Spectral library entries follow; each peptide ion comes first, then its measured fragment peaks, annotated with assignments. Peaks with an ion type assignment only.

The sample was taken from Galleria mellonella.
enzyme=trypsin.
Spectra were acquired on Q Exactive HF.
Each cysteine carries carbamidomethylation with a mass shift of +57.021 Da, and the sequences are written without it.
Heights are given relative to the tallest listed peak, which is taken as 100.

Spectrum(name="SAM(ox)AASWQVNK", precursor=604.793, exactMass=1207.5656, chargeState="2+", MZ=[212.103, 230.114, 242.114, 261.156, 288.102, 290.118, 306.112, 313.151, 360.225, 384.191, 402.178, 471.259, 488.284, 674.365, 761.396, 832.433, 903.471], I=[25, 18, 33, 71, 21, 30, 60, 17, 62, 18, 31, 27, 24, 35, 85, 93, 100], ann=["int AAS-H2O", "int AAS", "b3-CH4SO", "y2", "b3-H2O", "int AM(ox)A", "b3", "b4-CH4SO", "y3", "b5-CH4SO", "int SWQ", "y4-NH3", "y4", "y5", "y6", "y7", "y8"])
Confidence: 0.99

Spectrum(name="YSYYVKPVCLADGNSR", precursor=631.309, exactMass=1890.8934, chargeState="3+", MZ=[223.108, 228.171, 233.093, 235.145, 245.126, 251.103, 263.140, 299.140, 327.135, 357.161, 359.165, 396.155, 414.165, 426.204, 433.216, 544.760, 548.244, 577.229, 599.808, 600.297, 608.809, 619.281, 732.366, 739.873, 821.413, 892.395, 991.469, 992.466, 1071.501, 1088.518, 1199.589, 1216.608, 1315.679], I=[37, 12, 4, 9, 3, 28, 4, 24, 21, 8, 3, 11, 20, 5, 51, 11, 26, 4, 4, 7, 16, 40, 18, 5, 4, 19, 5, 6, 4, 100, 3, 11, 4], ann=["a2", "int VK", "b2-H2O", "int YV-CO", "y2-NH3", "b2", "int YV", "int YY-CO", "int YY", "int PVC", "y3-NH3", "b3-H2O", "b3", "int YYV", "y4", "y10(2+)", "y5", "b4", "y11-H2O(2+)", "y11-NH3(2+)", "y11(2+)", "y6", "y7", "y13(2+)", "y14(2+)", "y8", "y9", "y9 13C", "y10-NH3", "y10", "y11-NH3", "y11", "y12"])
Confidence: 0.99

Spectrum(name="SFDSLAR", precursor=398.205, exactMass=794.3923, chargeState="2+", MZ=[201.124, 203.067, 207.113, 229.130, 235.108, 246.157, 263.103, 298.140, 316.151, 332.125, 342.215, 350.135, 359.241, 387.188, 428.262, 446.273, 543.290, 561.301, 690.354, 708.369], I=[2, 2, 100, 9, 9, 5, 4, 5, 4, 1, 3, 2, 5, 2, 2, 40, 7, 85, 1, 4], ann=["int SL", "int DS", "a2", "y2-NH3", "b2", "y2", "int FD", "int DSL-H2O", "int DSL", "b3-H2O", "y3-NH3", "b3", "y3", "int DSLA", "y4-H2O", "y4", "y5-H2O", "y5", "y6-H2O", "y6"])
Confidence: 0.99